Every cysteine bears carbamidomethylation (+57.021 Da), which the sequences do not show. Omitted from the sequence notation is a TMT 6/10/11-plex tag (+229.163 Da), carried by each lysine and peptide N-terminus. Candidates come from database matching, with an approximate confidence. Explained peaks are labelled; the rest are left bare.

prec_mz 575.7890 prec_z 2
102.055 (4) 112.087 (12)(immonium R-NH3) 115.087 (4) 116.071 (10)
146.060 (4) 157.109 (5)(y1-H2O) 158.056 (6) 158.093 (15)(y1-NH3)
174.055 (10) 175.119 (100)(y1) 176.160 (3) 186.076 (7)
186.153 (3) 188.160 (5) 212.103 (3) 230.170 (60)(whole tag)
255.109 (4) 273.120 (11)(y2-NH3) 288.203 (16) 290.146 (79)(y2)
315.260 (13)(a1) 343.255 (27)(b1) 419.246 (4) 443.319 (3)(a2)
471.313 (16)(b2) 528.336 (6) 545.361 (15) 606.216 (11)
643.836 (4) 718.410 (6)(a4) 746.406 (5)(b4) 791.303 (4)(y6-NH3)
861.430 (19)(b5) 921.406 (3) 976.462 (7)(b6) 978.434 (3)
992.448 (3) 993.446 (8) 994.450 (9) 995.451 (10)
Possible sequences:
1. LQM[+15.9949]QDDR, probability 99%
PTMs: oxidation on M3 | Mass error: -1.4 ppm | Share of listed intensity explained: 71% | Backbone bonds with an ion: 5 of 6 | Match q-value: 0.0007 | Protein match: Ras association domain-containing protein 4 (Rassf4, Q8CB96)

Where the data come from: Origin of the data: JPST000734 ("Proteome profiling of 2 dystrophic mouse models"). The sample was taken from Mus musculus. Conditions of this sample: strain: C57BL/6 background; material: tibialis anterior muscle; health: mixed: healthy and Duchenne muscular dystrophy models; time: 16 weeks of age; multiplexed genotypes: wild type, mdx, mdx52 (3 mice each); fraction: IEF fraction 28. Digest: trypsin. Instrument used: Q Exactive. Fragmentation used: HCD.